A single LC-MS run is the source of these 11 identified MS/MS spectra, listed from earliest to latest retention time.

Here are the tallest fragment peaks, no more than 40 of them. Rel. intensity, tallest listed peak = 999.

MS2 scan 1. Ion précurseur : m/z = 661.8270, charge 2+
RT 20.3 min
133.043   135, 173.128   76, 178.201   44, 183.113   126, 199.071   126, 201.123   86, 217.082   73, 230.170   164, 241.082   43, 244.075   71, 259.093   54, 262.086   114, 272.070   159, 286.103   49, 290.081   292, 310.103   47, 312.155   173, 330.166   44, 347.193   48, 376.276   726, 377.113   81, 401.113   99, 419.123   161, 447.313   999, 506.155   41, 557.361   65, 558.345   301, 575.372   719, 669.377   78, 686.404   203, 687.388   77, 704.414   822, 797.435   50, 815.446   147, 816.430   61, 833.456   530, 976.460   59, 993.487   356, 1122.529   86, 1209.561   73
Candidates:
  LSEC(+57.02)EEQAK(+229.16) 0.99
PTMs: carbamidomethylation on C4 and a TMT 6/10/11-plex tag on K9; Explained intensity: 95%; Backbone bonds with an ion: 8 of 8; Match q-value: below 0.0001; Protein: Staphylococcal nuclease domain-containing protein 1 (Snd1, Q78PY7)
Assignments:
ion	m/z
y1	376.276
y2	447.313
y3	575.372
y4	704.414
y5	833.456
y6	993.487
y7	1122.529
y8	1209.561
b2	201.123
b3	330.166
y3-H2O	557.361
y3-NH3	558.345
y4-H2O	686.404
y4-NH3	687.388
y5-H2O	815.446
y5-NH3	816.430
y6-NH3	976.460
b2-H2O	183.113
b3-H2O	312.155
a2	173.128
internal SE-H2O	199.071
internal SE	217.082
internal EE-H2O	241.082
internal EE	259.093
internal EC(+57.02)-CO	262.086
internal EC(+57.02)-H2O	272.070
internal EC(+57.02)	290.081
internal SEC(+57.02)	377.113
internal EC(+57.02)E-H2O	401.113
internal EC(+57.02)E	419.123
internal SEC(+57.02)E	506.155
C(cam) immonium	133.043
whole tag	230.170

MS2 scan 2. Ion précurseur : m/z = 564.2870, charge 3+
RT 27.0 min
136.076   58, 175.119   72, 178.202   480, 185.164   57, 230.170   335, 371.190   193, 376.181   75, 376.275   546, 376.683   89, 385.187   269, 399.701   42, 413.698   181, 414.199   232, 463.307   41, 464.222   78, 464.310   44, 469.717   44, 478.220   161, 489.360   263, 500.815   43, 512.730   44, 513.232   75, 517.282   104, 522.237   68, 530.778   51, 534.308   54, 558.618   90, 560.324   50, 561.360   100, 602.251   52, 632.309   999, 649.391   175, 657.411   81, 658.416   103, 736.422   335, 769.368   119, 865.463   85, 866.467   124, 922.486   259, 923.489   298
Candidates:
  (+229.16)-GTEN(+0.98)HGESC(+57.02)LK(+229.16) 0.99
PTMs: a TMT 6/10/11-plex tag on the N-terminus, deamidation on N4, carbamidomethylation on C9 and a TMT 6/10/11-plex tag on K11; Explained intensity: 65%; Backbone bonds with an ion: 8 of 10; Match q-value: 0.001; Protein: Leucine-rich repeat flightless-interacting protein 1 (Lrrfip1, Q3UZ39)
Assignments:
ion	m/z
y1	376.275
y2	489.360
y3	649.391
y4	736.422
y5	865.463
y6	922.486
b3	517.282
b4	632.309
b5	769.368
b5++	385.187
b6++	413.698
b7++	478.220
b5-H2O++	376.181
b8-H2O++	512.730
whole tag	230.170
y6 M+1	923.489

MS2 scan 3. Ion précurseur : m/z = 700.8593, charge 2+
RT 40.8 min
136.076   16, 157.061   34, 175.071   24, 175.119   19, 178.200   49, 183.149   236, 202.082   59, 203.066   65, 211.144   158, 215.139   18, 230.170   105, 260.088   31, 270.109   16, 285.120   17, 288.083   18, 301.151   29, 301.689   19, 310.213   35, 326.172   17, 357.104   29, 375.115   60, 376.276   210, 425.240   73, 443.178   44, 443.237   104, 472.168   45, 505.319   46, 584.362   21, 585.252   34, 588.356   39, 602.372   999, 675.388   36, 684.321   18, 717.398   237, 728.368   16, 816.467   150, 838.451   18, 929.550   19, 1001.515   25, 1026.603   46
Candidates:
  SDGDPIVDPEK(+229.16) 0.99
PTMs: a TMT 6/10/11-plex tag on K11; Explained intensity: 83%; Backbone bonds with an ion: 9 of 10; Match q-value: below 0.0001; Protein: SWI/SNF complex subunit SMARCC2 (Smarcc2, Q6PDG5)
Assignments:
ion	m/z
y1	376.276
y2	505.319
y3	602.372
y4	717.398
y5	816.467
y6	929.550
y7	1026.603
b2	203.066
b3	260.088
b4	375.115
b5	472.168
b6	585.252
b7	684.321
y3-H2O	584.362
b4-H2O	357.104
a2	175.071
internal PI-CO	183.149
internal PI	211.144
internal GDP	270.109
internal DGD	288.083
internal PIV	310.213
internal DPI	326.172
internal DPIV	425.240
whole tag	230.170

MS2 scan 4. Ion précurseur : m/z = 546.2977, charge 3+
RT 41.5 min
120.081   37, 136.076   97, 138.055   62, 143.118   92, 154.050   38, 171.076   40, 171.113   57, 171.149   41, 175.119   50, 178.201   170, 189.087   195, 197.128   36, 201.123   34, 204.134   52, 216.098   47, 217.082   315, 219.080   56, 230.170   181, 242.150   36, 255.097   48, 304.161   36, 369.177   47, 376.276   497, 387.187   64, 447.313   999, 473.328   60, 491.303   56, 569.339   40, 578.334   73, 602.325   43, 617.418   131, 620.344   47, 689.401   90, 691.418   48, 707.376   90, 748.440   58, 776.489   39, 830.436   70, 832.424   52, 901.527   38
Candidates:
  SEIGIAM(+15.99)GSGTAVAK(+229.16) 0.85
PTMs: oxidation on M7 and a TMT 6/10/11-plex tag on K15; Explained intensity: 64%; Backbone bonds with an ion: 5 of 14; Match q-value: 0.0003; Protein: Sarcoplasmic/endoplasmic reticulum calcium ATPase 2 (Atp2a2, O55143)
Assignments:
ion	m/z
y1	376.276
y2	447.313
y4	617.418
b2	217.082
b4	387.187
y8-H2O	901.527
b4-H2O	369.177
a2	189.087
internal IG-CO	143.118
internal IG	171.113
internal AM(+15.99)	219.080
internal GIA	242.150
whole tag	230.170

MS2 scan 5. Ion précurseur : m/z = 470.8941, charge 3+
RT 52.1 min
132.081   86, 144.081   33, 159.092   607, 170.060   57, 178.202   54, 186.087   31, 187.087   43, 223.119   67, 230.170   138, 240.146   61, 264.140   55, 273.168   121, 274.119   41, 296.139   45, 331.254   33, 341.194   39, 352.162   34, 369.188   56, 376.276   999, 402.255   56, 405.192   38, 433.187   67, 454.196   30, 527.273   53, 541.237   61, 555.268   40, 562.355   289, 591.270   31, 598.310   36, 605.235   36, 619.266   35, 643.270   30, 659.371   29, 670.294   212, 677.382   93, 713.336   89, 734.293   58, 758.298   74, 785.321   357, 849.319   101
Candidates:
  M(+15.99)REWDDWK(+229.16) 0.99
PTMs: oxidation on M1 and a TMT 6/10/11-plex tag on K8; Explained intensity: 75%; Backbone bonds with an ion: 5 of 7; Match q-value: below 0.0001; Protein: Immunoglobulin-binding protein 1 (Igbp1, Q61249)
Assignments:
ion	m/z
y1	376.276
y2	562.355
y3	677.382
b3	433.187
b4	619.266
b5	734.293
b6	849.319
y2-NH3++	273.168
y3-H2O	659.371
b2-CH4SO	240.146
b3-CH4SO	369.188
b4-CH4SO	555.268
b5-CH4SO	670.294
b6-CH4SO	785.321
a3	405.192
a4	591.270
W immonium	159.092
whole tag	230.170

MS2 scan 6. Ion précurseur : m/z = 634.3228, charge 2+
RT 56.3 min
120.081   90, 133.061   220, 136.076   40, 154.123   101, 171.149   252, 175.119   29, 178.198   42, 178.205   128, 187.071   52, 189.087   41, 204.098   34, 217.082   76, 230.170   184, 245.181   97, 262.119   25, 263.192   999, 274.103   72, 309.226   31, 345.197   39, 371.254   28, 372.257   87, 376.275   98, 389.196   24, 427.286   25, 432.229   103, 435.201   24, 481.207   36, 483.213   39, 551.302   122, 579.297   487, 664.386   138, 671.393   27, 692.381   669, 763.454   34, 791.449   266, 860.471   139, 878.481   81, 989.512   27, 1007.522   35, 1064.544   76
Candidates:
  (+229.16)-DSFIVSEGAN 0.99
PTMs: a TMT 6/10/11-plex tag on the N-terminus; Explained intensity: 58%; Backbone bonds with an ion: 9 of 9; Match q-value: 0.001; Protein: 2-hydroxyacyl-CoA lyase 1 (Hacl1, Q9QXE0)
Assignments:
ion	m/z
y1	133.061
y2	204.098
b1	345.197
b2	432.229
b3	579.297
b4	692.381
b5	791.449
b6	878.481
b7	1007.522
b8	1064.544
y2-NH3	187.071
b6-H2O	860.471
b7-H2O	989.512
a3	551.302
a4	664.386
a5	763.454
internal SE-CO	189.087
internal SE	217.082
internal SEG	274.103
F immonium	120.081
whole tag	230.170

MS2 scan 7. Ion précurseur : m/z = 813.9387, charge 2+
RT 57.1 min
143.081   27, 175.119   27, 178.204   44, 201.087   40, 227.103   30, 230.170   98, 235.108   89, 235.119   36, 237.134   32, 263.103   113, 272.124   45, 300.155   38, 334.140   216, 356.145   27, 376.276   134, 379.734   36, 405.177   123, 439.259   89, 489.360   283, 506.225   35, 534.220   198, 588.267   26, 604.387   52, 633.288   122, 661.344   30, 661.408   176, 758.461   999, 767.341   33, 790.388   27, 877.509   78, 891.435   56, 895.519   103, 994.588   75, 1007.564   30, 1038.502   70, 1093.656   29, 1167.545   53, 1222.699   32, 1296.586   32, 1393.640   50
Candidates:
  DFAAEVVHPGDLK(+229.16) 0.99
PTMs: a TMT 6/10/11-plex tag on K13; Explained intensity: 85%; Backbone bonds with an ion: 11 of 12; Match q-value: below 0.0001; Protein: Tyrosine--tRNA ligase, cytoplasmic (Yars1, Q91WQ3)
Assignments:
ion	m/z
y1	376.276
y2	489.360
y3	604.387
y4	661.408
y5	758.461
y6	895.519
y7	994.588
y8	1093.656
y9	1222.699
b2	263.103
b3	334.140
b4	405.177
b5	534.220
b6	633.288
y6-H2O	877.509
y6-H2O++	439.259
a2	235.108
a5	506.225
internal AA	143.081
internal AE	201.087
internal HP	235.119
internal VH	237.134
internal AAE	272.124
internal AEV	300.155
whole tag	230.170

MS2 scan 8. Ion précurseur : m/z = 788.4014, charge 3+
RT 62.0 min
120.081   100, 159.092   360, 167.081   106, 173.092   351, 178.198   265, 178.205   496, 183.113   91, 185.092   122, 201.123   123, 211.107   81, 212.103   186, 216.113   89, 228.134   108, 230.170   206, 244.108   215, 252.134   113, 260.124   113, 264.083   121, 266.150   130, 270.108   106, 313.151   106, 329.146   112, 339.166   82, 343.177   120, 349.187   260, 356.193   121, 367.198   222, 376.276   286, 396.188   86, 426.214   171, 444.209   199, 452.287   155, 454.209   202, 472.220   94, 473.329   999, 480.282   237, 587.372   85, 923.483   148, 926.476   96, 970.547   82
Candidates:
  EVGWVQQVPNTTTPPATLPSSGP 0.90
PTMs: none; Explained intensity: 38%; Backbone bonds with an ion: 6 of 22; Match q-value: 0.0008; Protein: Cytoglobin (Cygb, Q9CX80)
Assignments:
ion	m/z
y2	173.092
y3	260.124
y5	444.209
y10	923.483
b4	472.220
b8	926.476
y4-H2O	329.146
b2-H2O	211.107
b4-H2O	454.209
a2	201.123
internal PPA	266.150
internal PNT	313.151
internal VGW	343.177
internal VQQ	356.193
internal TPPA	367.198
internal PPATL	480.282
W immonium	159.092

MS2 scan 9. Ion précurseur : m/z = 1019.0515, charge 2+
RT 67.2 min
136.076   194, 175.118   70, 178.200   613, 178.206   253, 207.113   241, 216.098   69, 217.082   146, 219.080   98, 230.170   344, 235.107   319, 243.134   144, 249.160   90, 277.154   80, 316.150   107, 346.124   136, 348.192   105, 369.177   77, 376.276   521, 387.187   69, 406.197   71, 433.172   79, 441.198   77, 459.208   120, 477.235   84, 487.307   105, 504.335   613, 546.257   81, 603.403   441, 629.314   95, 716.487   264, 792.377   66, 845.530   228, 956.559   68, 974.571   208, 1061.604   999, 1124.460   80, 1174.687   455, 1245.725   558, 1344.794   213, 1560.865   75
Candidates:
  AYLESEVAISEELVQK(+229.16) 0.99
PTMs: a TMT 6/10/11-plex tag on K16; Explained intensity: 83%; Backbone bonds with an ion: 13 of 15; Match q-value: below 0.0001; Protein: Reticulon-4 (Rtn4, Q99P72)
Assignments:
ion	m/z
y1	376.276
y2	504.335
y3	603.403
y4	716.487
y5	845.530
y6	974.571
y7	1061.604
y8	1174.687
y9	1245.725
y10	1344.794
y12	1560.865
b2	235.107
b3	348.192
b4	477.235
b7	792.377
y2-NH3	487.307
y6-H2O	956.559
b5-H2O	546.257
a2	207.113
internal ES	217.082
internal LE	243.134
internal YL-CO	249.160
internal YL	277.154
internal SEV	316.150
internal ESE	346.124
internal SEVA	387.187
internal YLE	406.197
internal LESE	459.208
Y immonium	136.076
whole tag	230.170

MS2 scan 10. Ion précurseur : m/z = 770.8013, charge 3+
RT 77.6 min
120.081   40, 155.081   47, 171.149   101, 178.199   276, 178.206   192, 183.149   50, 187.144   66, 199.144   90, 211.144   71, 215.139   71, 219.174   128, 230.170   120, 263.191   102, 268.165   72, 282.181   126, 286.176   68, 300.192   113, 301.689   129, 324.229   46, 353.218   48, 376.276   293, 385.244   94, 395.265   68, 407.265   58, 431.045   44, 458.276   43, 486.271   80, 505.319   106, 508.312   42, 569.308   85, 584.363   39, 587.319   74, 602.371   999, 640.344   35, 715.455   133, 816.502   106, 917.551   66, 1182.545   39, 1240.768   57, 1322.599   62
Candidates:
  VVTIAPGLFATPLLTTLPEK(+229.16) 0.90
PTMs: a TMT 6/10/11-plex tag on K20; Explained intensity: 74%; Backbone bonds with an ion: 9 of 19; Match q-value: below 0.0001; Protein: 3-hydroxyacyl-CoA dehydrogenase type-2 (Hsd17b10, O08756)
Assignments:
ion	m/z
y1	376.276
y2	505.319
y3	602.371
y3++	301.689
y4	715.455
y5	816.502
y6	917.551
y9	1240.768
b2	199.144
b3	300.192
y3-H2O	584.363
b3-H2O	282.181
b4-H2O	395.265
a2	171.149
internal PG	155.081
internal PL-CO	183.149
internal TI-CO	187.144
internal PL	211.144
internal TI	215.139
internal PGL	268.165
internal TIA	286.176
internal PLL	324.229
internal VTIA	385.244
internal PGLFA	486.271
internal PGLFAT	587.319
F immonium	120.081
whole tag	230.170

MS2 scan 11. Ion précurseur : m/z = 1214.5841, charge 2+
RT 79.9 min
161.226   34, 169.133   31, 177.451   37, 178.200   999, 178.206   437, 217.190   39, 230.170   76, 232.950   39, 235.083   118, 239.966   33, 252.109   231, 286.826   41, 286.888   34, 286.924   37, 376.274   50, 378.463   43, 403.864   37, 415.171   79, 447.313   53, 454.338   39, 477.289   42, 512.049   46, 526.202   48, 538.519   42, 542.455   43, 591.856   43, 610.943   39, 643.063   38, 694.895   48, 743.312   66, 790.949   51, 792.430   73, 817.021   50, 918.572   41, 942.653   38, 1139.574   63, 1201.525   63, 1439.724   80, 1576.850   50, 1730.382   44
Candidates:
  NHYQAEVFSVNFAESEEAK(+229.16) 0.90
PTMs: a TMT 6/10/11-plex tag on K19; Explained intensity: 27%; Backbone bonds with an ion: 8 of 18; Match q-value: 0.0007
Assignments:
ion	m/z
y1	376.274
y2	447.313
y5	792.430
y8	1139.574
y11	1439.724
b2	252.109
b3	415.171
b6	743.312
b2-NH3	235.083
b4-NH3	526.202
whole tag	230.170

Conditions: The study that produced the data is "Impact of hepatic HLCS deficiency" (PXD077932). The sample originates from Mus musculus. Study of how liver-specific loss of the biotin ligase Hlcs, which removes all biotin-dependent carboxylation, changes the liver proteome. Livers of 24 h fasted Hlcs floxed mice injected with eGFP (control) or iCre virus were pooled in one TMT 10-plex set and fractionated into 24 fractions. Recorded for this sample: run type: fraction series; material: liver; genotype: Hlcs floxed; time: 24 h fasted; tmt mix: eGFP-injected control and iCre-injected Hlcs liver knockout; fraction: 22. Digested with trypsin. Acquired on Orbitrap Fusion Lumos with HCD.